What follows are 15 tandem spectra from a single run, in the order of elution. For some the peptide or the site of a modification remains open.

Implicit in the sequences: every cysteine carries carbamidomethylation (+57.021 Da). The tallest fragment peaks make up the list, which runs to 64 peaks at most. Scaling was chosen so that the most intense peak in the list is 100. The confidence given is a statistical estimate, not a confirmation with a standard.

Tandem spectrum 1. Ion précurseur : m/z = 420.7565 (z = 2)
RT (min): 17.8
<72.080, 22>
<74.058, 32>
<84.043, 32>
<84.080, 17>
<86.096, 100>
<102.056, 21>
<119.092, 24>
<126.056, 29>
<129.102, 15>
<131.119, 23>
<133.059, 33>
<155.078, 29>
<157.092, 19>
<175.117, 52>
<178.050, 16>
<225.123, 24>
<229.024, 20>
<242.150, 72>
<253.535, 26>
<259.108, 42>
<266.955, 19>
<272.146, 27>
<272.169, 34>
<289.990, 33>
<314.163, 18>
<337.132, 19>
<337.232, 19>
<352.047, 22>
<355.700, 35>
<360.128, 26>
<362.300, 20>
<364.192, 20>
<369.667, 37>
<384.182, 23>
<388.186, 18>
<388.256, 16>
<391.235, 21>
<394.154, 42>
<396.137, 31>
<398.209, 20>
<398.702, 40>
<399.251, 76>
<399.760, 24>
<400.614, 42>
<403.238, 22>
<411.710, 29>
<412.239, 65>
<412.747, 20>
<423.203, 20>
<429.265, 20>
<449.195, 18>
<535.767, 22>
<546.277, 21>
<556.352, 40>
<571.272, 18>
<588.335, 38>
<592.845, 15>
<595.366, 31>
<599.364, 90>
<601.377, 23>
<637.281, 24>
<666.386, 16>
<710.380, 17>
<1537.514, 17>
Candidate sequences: none found

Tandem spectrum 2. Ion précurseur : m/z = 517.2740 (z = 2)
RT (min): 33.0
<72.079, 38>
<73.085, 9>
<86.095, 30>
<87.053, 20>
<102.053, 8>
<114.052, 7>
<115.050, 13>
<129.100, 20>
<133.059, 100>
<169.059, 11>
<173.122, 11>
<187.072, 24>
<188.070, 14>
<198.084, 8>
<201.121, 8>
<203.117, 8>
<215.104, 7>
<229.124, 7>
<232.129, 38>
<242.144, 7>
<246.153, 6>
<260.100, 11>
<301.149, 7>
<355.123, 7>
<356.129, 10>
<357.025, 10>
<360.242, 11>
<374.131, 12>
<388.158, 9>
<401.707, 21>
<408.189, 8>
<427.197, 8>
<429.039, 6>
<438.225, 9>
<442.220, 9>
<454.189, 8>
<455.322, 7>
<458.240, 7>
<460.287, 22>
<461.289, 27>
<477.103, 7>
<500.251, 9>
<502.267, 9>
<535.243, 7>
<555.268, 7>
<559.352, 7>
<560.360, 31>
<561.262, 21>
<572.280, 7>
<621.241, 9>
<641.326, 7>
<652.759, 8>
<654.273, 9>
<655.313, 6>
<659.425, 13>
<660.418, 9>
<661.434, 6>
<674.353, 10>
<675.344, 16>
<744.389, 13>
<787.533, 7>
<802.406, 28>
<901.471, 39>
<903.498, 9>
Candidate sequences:
- DGKPYIQVN, probability 0.90
Modifications: none; Calculated mass: 1032.5240 Da; Precursor error: +9.1 ppm; Bonds covered: 5 of 8; Protein match: Luminal-binding protein 5 (L484_007819, W9RWI9); Residues the ladder does not order: D1-K3, P4-Y5
Annotated peaks: 72.079 imm(V), 86.095 imm(L/I), 115.050 y1-H2O, 133.059 y1, 215.104 y2-NH3, 232.129 y2, 301.149 b3, 401.707 b7^2, 502.267 int PYIQ, 561.262 b5, 674.353 b6, 802.406 b7, 901.471 b8

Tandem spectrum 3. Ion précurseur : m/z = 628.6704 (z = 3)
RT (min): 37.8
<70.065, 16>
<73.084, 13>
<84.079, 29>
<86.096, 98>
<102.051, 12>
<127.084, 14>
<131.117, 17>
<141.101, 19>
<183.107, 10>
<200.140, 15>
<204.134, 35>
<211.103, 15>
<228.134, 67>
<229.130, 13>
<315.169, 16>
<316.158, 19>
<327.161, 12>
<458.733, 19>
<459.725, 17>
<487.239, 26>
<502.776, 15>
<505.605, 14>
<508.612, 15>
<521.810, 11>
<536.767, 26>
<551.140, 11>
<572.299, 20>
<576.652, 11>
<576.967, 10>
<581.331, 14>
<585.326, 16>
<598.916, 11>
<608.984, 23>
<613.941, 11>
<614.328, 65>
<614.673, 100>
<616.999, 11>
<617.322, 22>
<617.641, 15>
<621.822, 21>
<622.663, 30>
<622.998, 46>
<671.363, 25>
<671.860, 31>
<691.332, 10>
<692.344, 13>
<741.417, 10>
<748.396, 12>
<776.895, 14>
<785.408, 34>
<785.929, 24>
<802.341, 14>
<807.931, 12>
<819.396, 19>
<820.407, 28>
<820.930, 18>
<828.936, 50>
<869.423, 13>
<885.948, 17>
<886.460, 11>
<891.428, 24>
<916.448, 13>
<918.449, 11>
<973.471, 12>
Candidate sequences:
- LNSGK(+43.01)VVAVGPGATDRDGK, probability 0.90
Modifications: carbamylation on K5; Calculated mass: 1882.9861 Da; Precursor error: +1.7 ppm; Bonds covered: 12 of 18; Protein match: Protein groES (L484_013551, W9R2W1); Residues the ladder does not order: G4-K5, G12-A13, T14-D17, G18-K19
Annotated peaks: 70.065 imm(P), 84.079 imm(K-NH3), 86.096 imm(L/I), 200.140 a2, 204.134 y2, 228.134 b2, 229.130 y4-H2O^2, 315.169 b3, 458.733 y9^2, 487.239 y10^2, 536.767 y11^2, 572.299 y12^2, 621.822 y13^2, 622.663 precursor-H2O^3, 622.998 precursor-NH3^3, 671.363 y14^2, 671.860 y14^2 M+1, 691.332 y6, 741.417 b7, 748.396 y15-NH3^2, 776.895 y16-NH3^2, 785.408 y16^2, 819.396 y8, 828.936 y17^2, 885.948 y18^2, 916.448 y9, 973.471 y10

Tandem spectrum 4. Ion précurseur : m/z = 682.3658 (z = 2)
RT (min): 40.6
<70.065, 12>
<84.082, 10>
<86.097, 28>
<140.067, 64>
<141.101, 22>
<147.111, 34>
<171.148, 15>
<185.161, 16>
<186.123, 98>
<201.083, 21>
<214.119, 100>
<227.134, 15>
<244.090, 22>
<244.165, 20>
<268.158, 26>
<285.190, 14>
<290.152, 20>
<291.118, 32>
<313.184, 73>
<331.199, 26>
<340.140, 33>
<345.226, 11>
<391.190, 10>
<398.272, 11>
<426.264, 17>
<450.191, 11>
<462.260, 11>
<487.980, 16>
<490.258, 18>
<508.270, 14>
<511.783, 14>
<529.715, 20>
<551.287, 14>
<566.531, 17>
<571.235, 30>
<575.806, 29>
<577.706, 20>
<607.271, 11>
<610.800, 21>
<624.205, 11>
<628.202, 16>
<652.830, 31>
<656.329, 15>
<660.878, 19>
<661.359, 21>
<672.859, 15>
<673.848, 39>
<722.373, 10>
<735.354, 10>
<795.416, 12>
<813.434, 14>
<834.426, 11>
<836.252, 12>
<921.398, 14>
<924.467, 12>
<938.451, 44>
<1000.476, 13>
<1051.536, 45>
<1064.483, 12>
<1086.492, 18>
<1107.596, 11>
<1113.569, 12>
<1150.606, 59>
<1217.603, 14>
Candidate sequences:
- NVVLESK(+43.01)YGSPK, probability 0.90
Modifications: carbamylation on K7; Calculated mass: 1362.7143 Da; Precursor error: +2.0 ppm; Bonds covered: 8 of 11; Residues the ladder does not order: N1-V2, E5-S6, Y8-G9
Annotated peaks: 70.065 imm(P), 84.082 imm(K-NH3), 86.097 imm(L/I), 147.111 y1, 186.123 a2, 214.119 b2, 227.134 y2-NH3, 244.165 y2, 285.190 a3, 313.184 b3, 331.199 y3, 398.272 a4, 426.264 b4, 508.270 b9-H2O^2, 551.287 y5, 575.806 y10^2, 673.848 precursor-NH3^2, 722.373 y6, 795.416 b7-H2O, 813.434 b7, 938.451 y8, 1051.536 y9, 1150.606 y10, 1217.603 b11

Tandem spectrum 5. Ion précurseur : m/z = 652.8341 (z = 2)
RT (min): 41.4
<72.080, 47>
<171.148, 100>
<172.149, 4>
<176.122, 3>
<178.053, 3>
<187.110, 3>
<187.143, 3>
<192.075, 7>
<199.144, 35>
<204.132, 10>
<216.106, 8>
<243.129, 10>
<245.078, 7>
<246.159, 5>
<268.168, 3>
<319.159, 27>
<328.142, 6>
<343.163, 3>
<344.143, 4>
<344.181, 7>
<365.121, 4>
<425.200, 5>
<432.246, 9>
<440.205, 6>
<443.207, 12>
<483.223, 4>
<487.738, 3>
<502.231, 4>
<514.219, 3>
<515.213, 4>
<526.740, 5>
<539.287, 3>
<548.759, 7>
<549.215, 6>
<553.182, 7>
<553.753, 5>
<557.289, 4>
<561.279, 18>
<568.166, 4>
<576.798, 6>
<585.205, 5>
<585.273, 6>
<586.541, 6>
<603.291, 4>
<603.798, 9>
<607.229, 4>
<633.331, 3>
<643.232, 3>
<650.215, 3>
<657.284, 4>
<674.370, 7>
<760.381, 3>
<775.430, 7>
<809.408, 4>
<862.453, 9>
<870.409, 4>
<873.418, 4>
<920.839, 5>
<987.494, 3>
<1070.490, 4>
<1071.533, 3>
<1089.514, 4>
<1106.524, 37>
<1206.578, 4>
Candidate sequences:
- VVDESTLEIN(+0.98)GK, probability 0.98
Modifications: deamidation on N10; Calculated mass: 1303.6507 Da; Precursor error: +2.2 ppm; Bonds covered: 9 of 11; Protein match: Glyceraldehyde-3-phosphate dehydrogenase (L484_023933, W9R0D7); Residues the ladder does not order: D3-E4, G11-K12
Annotated peaks: 72.080 imm(V), 171.148 a2, 187.110 y2-NH3, 199.144 b2, 204.132 y2, 245.078 int DE, 319.159 y3, 344.143 int VDE, 344.181 int TLE, 425.200 b4-H2O, 432.246 y4, 443.207 b4, 487.738 y9-NH3^2, 561.279 y5, 603.291 y11^2, 674.370 y6, 775.430 y7, 862.453 y8, 873.418 b8, 1089.514 y10-NH3, 1106.524 y10

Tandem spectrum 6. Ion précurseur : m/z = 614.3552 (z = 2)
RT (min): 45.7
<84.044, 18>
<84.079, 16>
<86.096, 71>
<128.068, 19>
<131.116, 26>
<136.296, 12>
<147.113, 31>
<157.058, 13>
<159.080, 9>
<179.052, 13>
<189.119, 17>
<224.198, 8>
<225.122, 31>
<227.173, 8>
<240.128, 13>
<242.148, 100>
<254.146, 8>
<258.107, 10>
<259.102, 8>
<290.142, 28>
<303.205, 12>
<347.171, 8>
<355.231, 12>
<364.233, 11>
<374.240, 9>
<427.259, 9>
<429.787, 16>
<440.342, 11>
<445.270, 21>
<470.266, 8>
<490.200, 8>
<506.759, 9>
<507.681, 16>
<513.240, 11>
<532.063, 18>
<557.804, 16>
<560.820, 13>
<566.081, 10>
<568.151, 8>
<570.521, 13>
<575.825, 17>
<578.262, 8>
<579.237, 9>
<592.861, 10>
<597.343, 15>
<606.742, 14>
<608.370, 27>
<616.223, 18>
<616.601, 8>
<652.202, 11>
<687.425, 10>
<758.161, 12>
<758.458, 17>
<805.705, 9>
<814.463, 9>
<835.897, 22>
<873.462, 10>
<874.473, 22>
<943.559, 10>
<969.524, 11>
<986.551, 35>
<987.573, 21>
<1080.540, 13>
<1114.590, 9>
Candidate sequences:
- IQIDAAK(+43.01)AAGVK, probability 0.90
Modifications: carbamylation on K7; Calculated mass: 1226.6983 Da; Precursor error: -2.0 ppm; Bonds covered: 9 of 11; Protein match: NAD(P)-binding domain-containing protein (L484_021269, W9SIH0); Residues the ladder does not order: A6-K7, G10-V11
Annotated peaks: 84.044 imm(Q-NH3), 86.096 imm(L/I), 147.113 y1, 225.122 b2-NH3, 242.148 b2, 258.107 int DAA, 303.205 y3, 355.231 b3, 374.240 y4, 445.270 y5, 470.266 b4, 557.804 y11^2, 687.425 y7, 758.458 y8, 873.462 y9, 969.524 y10-NH3, 986.551 y10

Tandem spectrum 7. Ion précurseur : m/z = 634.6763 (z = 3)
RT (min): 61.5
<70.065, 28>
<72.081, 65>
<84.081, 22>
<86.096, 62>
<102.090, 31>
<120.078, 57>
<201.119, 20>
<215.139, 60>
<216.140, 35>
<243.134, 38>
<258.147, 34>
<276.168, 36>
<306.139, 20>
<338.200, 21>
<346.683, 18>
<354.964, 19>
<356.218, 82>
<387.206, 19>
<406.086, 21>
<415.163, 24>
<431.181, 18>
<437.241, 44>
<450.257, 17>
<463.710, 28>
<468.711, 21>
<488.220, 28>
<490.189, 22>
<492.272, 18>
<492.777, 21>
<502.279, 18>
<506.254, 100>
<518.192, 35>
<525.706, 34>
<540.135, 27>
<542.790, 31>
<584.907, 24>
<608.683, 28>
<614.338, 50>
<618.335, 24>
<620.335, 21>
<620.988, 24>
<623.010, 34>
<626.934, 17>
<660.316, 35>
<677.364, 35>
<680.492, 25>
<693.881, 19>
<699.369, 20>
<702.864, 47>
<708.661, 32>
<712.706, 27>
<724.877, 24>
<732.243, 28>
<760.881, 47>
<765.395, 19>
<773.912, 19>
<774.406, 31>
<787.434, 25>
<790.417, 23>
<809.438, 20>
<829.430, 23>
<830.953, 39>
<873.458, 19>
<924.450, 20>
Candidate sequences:
- ELLVGKDDELLK(+43.01)TETR, probability 0.40
Annotated peaks: 72.081 imm(V), 84.081 imm(K-NH3), 86.096 imm(L/I), 215.139 a2, 243.134 b2, 276.168 y2, 356.218 b3, 387.206 y3-H2O, 506.254 y4, 677.364 y5, 765.395 y13-NH3^2, 773.912 y13^2, 774.406 y13^2 M+1

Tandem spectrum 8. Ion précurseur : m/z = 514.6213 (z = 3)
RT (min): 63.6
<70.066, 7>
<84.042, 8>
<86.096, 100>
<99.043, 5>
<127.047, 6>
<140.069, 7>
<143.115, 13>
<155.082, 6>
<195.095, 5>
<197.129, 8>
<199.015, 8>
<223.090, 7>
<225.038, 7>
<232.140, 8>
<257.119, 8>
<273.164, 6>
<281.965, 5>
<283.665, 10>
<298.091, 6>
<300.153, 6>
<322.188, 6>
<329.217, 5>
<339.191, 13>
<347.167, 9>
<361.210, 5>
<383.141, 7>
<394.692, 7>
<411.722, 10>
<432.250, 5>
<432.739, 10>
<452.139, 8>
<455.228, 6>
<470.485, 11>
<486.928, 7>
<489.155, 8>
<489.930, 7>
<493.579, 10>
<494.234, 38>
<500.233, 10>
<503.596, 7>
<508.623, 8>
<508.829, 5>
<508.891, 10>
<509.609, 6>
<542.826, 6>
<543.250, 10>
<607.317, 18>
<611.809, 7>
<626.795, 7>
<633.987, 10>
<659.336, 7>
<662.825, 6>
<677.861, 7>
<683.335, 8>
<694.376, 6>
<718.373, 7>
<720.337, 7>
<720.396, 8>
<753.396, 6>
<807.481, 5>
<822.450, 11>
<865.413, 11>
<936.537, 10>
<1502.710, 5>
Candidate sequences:
- VPLQQQQLLFN(+0.98)GR, probability 0.98
Modifications: deamidation on N11; Calculated mass: 1540.8362 Da; Precursor error: +3.8 ppm; Bonds covered: 7 of 12; Protein match: DNA damage-inducible protein 1 (L484_023749, W9RCT4); Residues the ladder does not order: V1-P2, L3-Q6, G12-R13
Annotated peaks: 70.066 imm(P), 86.096 imm(L/I), 197.129 b2, 232.140 y2, 347.167 y3, 494.234 y4, 508.623 precursor-H2O^3, 607.317 y5, 694.376 b6, 720.396 y6, 822.450 b7

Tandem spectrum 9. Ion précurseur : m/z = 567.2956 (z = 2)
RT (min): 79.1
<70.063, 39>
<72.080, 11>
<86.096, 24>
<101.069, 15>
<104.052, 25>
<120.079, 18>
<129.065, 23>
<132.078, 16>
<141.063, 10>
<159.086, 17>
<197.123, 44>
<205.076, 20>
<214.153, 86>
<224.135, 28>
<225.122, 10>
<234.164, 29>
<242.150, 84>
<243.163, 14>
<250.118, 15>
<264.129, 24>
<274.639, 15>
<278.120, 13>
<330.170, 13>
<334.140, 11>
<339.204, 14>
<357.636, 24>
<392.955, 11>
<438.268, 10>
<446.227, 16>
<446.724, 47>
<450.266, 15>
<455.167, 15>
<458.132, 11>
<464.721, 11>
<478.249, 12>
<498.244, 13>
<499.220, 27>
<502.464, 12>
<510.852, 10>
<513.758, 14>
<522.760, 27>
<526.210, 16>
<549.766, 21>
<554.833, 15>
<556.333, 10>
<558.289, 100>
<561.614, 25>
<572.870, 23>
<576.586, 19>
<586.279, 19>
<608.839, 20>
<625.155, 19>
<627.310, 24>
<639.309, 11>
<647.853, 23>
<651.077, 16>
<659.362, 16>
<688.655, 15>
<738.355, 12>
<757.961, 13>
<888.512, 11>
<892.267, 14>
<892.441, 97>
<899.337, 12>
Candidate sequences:
- QLPGVLALDDA with a sodium ion in place of a proton (+21.982 Da); the site is not settled, probability 0.80
- LQPGVLALDDA with a sodium ion in place of a proton (+21.982 Da); the site is not settled, probability 0.10
The order of two neighbouring residues is in doubt.
Annotated peaks, taking the likeliest candidate: 70.063 imm(P), 72.080 imm(V), 86.096 imm(L/I), 101.069 a1, 214.153 a2, 224.135 b2-H2O, 225.122 b2-NH3, 242.150 b2, 339.204 b3, 438.268 int PGVLA, 455.167 y4, 526.210 y5, 558.289 precursor-H2O^2, 738.355 y7, 892.441 y9

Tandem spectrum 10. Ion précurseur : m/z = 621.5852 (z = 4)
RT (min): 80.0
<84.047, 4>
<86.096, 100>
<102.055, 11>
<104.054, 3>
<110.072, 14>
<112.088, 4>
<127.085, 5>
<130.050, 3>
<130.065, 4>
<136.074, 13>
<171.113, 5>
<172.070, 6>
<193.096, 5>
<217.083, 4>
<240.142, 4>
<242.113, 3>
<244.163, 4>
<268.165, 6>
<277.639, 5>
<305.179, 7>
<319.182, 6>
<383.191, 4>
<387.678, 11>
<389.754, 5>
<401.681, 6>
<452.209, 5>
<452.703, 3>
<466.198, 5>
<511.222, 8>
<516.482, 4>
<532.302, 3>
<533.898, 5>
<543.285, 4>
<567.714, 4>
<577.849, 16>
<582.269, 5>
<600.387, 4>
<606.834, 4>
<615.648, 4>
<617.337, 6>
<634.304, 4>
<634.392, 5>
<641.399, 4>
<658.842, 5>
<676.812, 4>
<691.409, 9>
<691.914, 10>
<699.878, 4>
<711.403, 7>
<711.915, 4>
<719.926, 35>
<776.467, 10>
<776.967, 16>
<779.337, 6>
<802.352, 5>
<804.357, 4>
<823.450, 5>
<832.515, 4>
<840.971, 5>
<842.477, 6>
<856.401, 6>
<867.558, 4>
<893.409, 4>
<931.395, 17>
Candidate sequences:
- LMHEAGYEIGNLDATLILQRPK at M+1, probability 0.90
Modifications: none; Calculated mass: 2481.3050 Da; Bonds covered: 9 of 21; Residues the ladder does not order: L1-A5, G6-Y7, D13-I17, L18-R20, P21-K22
Annotated peaks: 86.096 imm(L/I), 102.055 imm(E), 104.054 imm(M), 110.072 imm(H), 112.088 imm(R-NH3), 136.074 imm(Y), 171.113 int IG, 172.070 int GN, 244.163 y2, 401.681 b7^2, 466.198 b8^2, 577.849 y10^2, 582.269 b5, 634.392 y11^2, 641.399 y5, 691.409 y12^2, 691.914 y12^2 M+1, 711.403 y13-NH3^2, 719.926 y13^2, 776.467 y14^2, 776.967 y14^2 M+1, 802.352 b7, 840.971 y15^2, 856.401 b16-NH3^2, 931.395 b8

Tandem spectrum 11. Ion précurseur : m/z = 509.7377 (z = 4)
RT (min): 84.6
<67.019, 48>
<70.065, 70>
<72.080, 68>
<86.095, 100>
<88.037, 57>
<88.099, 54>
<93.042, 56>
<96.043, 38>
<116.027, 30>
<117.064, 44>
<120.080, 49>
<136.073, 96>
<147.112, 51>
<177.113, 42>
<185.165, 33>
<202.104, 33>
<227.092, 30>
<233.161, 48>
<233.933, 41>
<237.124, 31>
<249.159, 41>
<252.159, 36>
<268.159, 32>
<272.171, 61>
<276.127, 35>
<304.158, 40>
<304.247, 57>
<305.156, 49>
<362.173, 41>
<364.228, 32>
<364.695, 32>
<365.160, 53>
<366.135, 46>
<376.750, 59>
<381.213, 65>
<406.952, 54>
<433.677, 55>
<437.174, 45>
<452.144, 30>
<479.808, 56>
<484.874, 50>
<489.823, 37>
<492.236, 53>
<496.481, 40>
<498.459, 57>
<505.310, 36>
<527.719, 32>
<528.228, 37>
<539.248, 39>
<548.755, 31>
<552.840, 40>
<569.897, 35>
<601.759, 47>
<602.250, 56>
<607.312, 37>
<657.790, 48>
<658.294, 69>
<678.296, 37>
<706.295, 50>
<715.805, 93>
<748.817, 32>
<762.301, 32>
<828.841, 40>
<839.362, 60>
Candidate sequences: no peptide assigned

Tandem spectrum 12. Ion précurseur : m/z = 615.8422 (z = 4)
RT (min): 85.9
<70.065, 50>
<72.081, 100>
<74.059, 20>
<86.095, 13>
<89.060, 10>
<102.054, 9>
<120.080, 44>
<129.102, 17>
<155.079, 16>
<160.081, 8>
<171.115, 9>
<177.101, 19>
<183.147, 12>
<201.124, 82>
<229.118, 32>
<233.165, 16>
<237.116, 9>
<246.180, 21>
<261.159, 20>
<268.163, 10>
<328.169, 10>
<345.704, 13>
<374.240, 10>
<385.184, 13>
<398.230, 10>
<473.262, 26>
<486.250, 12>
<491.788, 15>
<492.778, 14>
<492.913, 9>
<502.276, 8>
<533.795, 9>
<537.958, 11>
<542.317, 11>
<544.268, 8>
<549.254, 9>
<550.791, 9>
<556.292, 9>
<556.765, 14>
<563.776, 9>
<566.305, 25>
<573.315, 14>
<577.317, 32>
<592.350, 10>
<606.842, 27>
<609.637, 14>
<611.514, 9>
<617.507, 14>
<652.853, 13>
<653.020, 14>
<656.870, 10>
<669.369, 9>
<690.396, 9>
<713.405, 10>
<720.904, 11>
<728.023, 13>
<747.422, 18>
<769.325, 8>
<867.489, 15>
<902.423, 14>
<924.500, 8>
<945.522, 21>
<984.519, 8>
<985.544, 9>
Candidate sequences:
- LFLFASKPESSQSIGPILDNPAK at M+1, probability 0.70
Annotated peaks: 70.065 imm(P), 74.059 y1^2, 86.095 imm(L/I), 102.054 imm(E), 120.080 imm(F), 129.102 y1-H2O, 201.124 y2-NH3, 233.165 a2, 261.159 b2, 268.163 int IGP, 374.240 b3, 544.268 y5, 592.350 b5, 867.489 y8, 924.500 y9

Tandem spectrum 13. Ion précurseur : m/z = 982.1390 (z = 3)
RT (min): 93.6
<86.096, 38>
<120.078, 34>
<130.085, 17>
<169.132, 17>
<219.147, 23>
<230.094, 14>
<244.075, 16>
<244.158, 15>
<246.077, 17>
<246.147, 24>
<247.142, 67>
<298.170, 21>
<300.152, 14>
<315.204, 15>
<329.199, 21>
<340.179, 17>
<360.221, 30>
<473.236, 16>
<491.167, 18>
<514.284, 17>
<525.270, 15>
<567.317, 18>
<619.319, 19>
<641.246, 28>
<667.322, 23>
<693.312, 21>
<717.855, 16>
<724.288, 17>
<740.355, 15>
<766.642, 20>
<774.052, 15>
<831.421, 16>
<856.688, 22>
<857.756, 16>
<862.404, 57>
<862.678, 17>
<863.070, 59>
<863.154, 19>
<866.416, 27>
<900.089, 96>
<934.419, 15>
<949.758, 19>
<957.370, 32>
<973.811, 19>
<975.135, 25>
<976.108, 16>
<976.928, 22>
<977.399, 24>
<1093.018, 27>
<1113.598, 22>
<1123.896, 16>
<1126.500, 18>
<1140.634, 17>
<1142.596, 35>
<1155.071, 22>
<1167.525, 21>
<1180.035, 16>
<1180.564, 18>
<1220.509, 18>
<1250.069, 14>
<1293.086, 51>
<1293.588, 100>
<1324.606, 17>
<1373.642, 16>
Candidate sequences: unknown

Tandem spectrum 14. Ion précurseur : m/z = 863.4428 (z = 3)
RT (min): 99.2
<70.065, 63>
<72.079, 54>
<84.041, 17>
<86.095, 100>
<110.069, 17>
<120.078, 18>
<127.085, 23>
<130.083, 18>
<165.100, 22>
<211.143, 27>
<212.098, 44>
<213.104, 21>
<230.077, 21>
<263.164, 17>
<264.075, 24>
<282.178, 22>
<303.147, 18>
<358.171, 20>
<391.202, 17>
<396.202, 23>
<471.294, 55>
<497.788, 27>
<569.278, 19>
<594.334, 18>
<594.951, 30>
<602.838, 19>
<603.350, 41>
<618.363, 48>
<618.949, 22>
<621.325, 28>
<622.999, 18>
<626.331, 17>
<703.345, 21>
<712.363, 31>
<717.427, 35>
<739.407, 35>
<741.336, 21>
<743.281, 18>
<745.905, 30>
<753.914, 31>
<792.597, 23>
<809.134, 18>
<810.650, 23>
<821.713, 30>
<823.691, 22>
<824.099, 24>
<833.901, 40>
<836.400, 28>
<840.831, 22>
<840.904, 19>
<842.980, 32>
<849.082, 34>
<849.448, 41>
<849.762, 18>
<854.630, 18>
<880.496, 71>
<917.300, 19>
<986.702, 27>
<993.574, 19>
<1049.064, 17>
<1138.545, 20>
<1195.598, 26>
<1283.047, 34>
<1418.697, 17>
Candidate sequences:
- APLIDNPDFK(+43.01)DDPNLYVFPNLK, probability 0.35
Annotated peaks: 70.065 imm(P), 72.079 imm(V), 86.095 imm(L/I), 120.078 imm(F), 282.178 b3, 471.294 y4, 569.278 b10-NH3^2, 594.334 y10-NH3^2, 602.838 y10^2, 618.363 y5, 717.427 y6, 741.336 b13^2, 836.400 b8, 880.496 y7, 993.574 y8

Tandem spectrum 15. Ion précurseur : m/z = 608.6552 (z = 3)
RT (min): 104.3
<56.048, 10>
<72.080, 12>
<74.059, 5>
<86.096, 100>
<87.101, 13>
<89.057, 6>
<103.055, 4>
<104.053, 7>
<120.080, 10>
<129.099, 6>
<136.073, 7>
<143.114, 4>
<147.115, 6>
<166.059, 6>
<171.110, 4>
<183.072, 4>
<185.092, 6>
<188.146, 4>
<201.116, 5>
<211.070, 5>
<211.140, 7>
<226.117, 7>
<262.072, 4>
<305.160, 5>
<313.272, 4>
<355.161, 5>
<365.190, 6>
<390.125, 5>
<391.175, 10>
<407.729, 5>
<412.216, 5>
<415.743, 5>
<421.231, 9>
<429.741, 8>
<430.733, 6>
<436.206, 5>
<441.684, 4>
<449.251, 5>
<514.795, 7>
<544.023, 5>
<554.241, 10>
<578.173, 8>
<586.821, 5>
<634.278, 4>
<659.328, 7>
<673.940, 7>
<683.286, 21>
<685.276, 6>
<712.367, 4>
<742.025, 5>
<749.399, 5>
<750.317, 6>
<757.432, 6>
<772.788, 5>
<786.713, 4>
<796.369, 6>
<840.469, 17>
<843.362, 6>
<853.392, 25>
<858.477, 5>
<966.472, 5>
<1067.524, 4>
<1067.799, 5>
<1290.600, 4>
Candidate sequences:
- LPDIFK(+43.01)TLGLEYDEK, probability 0.80
- (+43.01)-LPDIFKTLGLEYDEK, probability 0.05
Localization is not certain.
Protein match: Prohibitin (L484_017655, W9S8G3)
Annotated peaks, taking the likeliest candidate: 74.059 y1^2, 86.096 imm(L/I), 87.101 imm(L/I) M+1, 120.080 imm(F), 147.115 y1, 211.140 b2, 391.175 y3, 421.231 b7-NH3^2, 429.741 b7^2, 514.795 b9^2, 554.241 y4, 683.286 y5, 757.432 b6, 796.369 y6, 840.469 b7-H2O, 853.392 y7, 858.477 b7, 966.472 y8, 1067.524 y9

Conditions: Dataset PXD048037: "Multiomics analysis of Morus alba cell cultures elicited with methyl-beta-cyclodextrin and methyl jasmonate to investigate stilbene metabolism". Sample from Morus alba. Sample details: material: suspension culture cells; extract: total protein, phenol extraction, tryptic digest. Proteins were digested with trypsin. Run on 6550 iFunnel Q-TOF LC/MS, fragmented with CID.